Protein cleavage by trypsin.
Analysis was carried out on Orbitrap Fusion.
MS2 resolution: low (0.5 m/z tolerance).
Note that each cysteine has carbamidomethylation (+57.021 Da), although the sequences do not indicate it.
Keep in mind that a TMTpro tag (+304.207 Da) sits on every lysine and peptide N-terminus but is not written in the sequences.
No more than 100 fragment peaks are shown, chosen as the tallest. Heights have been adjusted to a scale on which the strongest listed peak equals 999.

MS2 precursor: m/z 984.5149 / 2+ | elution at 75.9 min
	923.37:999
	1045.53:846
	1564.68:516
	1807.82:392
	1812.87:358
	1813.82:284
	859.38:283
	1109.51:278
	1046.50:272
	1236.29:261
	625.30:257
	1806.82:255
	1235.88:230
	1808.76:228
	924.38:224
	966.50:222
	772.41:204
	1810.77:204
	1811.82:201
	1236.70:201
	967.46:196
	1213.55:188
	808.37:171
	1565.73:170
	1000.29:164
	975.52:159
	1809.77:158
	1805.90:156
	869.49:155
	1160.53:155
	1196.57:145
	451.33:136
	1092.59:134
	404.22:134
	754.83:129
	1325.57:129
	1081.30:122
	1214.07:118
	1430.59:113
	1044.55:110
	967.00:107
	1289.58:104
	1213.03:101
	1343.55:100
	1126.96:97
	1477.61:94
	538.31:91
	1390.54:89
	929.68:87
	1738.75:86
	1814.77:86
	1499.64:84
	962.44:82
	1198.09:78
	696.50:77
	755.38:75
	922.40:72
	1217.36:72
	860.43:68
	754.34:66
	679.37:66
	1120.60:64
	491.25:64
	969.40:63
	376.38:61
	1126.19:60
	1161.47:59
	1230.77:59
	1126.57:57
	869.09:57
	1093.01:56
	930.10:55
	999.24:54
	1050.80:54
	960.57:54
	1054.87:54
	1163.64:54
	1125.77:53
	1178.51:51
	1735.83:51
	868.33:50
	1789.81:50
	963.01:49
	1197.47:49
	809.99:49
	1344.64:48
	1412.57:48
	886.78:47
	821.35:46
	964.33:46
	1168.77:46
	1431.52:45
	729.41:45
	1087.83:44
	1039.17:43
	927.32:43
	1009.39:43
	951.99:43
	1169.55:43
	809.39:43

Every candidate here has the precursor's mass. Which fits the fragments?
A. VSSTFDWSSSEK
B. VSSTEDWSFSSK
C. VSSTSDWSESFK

Candidate B. b and y ions matched in the spectrum: 9 for A, 20 for B and 9 for C.

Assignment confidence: 99%
Explained peaks:
404.22	b1
451.33	y1
491.25	b2
538.31	y2
625.30	y3
679.37	b4
754.34	y4-18
755.38	y4-17
772.41	y4
808.37	b5
809.39	b5 M+1
859.38	y5
860.43	y5 M+1
923.37	b6
924.38	b6 M+1
975.52	p-18^2
1045.53	y6
1046.50	y6 M+1
1109.51	b7
1160.53	y7
1161.47	y7 M+1
1178.51	b8-18
1196.57	b8
1197.47	b8 M+1
1289.58	y8
1325.57	b9-18
1343.55	b9
1344.64	b9 M+1
1390.54	y9
1412.57	b10-18
1430.59	b10
1431.52	b10 M+1
1477.61	y10
1499.64	b11-18
1564.68	y11
1565.73	y11 M+1